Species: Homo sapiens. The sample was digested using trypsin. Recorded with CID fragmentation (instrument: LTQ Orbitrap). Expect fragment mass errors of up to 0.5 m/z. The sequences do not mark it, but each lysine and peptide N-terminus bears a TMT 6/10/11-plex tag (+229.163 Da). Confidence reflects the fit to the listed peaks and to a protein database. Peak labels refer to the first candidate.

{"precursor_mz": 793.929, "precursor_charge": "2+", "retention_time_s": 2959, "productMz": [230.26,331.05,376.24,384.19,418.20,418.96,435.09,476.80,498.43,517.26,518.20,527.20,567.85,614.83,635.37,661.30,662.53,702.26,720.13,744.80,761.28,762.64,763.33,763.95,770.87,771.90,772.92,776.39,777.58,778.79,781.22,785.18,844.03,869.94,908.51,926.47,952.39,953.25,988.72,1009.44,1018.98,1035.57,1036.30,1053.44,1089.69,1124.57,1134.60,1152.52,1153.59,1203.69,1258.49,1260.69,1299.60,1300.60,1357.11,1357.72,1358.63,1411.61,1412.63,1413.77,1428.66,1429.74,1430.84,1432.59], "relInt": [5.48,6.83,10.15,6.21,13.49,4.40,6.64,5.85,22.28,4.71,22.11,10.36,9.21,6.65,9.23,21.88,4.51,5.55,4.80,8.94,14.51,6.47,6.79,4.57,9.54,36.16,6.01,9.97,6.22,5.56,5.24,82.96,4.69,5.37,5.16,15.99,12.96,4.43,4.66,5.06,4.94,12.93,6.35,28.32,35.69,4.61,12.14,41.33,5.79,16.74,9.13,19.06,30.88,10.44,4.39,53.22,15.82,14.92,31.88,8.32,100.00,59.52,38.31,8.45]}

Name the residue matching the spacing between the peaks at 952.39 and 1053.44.
The gap amounts to 101.05; the matching residue is threonine (T) at residue mass 101.05.

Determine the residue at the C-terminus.
R, arginine.

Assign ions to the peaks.
435.09,y3 +FLR
635.37,y5 +TV
926.47,y7 +QY
1089.69,y8 +Y
1203.69,y9 +N
1260.69,y10 +G
384.19,b2 +PG
498.43,b3 +N
661.30,b4 +Y
952.39,b6 +QY
1053.44,b7 +T
1152.52,b8 +V
1299.60,b9 +F
1412.63,b10 +L
418.20,y3-NH3
517.26,y4-NH3
908.51,y7-H2O
1035.57,b7-H2O
1134.60,b8-H2O
1124.57,a8
785.18,prec-H2O++
953.25,b6 isotope
1153.59,b8 isotope
1300.60,b9 isotope
1413.77,b10 isotope

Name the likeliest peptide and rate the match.
PGNYQYTVFLR
Estimated confidence: 99%

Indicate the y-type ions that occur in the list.
y3, y5, y7, y8, y9 and y10.